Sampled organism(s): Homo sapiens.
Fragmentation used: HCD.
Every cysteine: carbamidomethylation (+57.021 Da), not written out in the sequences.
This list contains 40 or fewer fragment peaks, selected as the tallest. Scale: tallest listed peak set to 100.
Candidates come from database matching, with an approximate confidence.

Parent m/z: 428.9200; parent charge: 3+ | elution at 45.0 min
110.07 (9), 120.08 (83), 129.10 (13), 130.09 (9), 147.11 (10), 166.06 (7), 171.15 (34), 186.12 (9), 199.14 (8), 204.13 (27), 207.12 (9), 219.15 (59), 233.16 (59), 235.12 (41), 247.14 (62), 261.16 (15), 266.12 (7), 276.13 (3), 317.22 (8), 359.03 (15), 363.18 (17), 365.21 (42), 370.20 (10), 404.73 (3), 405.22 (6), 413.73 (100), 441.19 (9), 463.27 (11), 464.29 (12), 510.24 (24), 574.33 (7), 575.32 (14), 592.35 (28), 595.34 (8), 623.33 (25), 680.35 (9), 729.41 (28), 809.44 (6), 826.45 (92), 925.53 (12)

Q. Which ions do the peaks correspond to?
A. 110.07 = immonium H | 120.08 = immonium F | 129.10 = y(1)-H2O | 130.09 = y(1)-NH3 | 147.11 = y(1) | 171.15 = internal VV-CO | 186.12 = y(2)-H2O | 199.14 = internal VV | 204.13 = y(2) | 207.12 = internal PH-CO | 219.15 = internal FV-CO | 233.16 = a(2) | 235.12 = internal PH | 247.14 = internal FV | 261.16 = b(2) | 266.12 = internal HQ | 276.13 = internal QF | 317.22 = y(3) | 363.18 = internal PHQ | 365.21 = y(6)++ | 405.22 = y(7)-NH3++ | 413.73 = y(7)++ | 463.27 = y(8)++ | 464.29 = y(4) | 510.24 = internal PHQF | 575.32 = y(5)-NH3 | 592.35 = y(5) | 623.33 = internal PHQFI | 680.35 = internal PHQFIG | 729.41 = y(6) | 809.44 = y(7)-NH3 | 826.45 = y(7) | 925.53 = y(8)

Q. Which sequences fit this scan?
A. IFVVPHQFIGK - firm

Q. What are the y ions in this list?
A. y1, y2, y3, y4, y5, y6, y7 and y8.

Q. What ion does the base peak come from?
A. m/z 413.73 is due to y(7)++, that is, the last 7 residues (PHQFIGK), charge 2+.